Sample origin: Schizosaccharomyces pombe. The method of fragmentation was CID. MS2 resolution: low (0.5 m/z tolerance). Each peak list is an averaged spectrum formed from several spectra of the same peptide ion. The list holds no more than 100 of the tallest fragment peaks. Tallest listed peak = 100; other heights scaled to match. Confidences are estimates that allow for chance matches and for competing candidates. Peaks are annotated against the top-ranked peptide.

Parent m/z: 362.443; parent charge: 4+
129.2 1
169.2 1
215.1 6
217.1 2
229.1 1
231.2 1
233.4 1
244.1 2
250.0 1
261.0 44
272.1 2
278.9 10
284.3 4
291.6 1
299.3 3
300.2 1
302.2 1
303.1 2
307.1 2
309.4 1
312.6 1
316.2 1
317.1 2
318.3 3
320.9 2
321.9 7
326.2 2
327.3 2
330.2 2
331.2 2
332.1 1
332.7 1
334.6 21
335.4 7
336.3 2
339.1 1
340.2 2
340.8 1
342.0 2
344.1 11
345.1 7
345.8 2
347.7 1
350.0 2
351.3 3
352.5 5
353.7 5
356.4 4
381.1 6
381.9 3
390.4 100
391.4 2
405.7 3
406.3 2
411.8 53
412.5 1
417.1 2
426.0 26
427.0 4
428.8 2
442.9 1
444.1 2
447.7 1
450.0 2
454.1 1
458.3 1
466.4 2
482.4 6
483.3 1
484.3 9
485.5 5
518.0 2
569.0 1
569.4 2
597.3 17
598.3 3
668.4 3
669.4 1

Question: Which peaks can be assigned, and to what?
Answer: {"351.3": "y3 +FGK", "390.4": "y7++", "426.0": "y8++ +A", "482.4": "y9++ +L", "215.1": "b2 +VD", "484.3": "b5 +PTA", "597.3": "b6 +L", "668.4": "b7 +A", "334.6": "b7++", "411.8": "b9++ or y12+++", "598.3": "b6 13C", "669.4": "b7 13C"}

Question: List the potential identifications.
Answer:
1. VDPTALAPGHHFGK: 0.99

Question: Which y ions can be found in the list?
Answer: y3, y7, y8 and y9.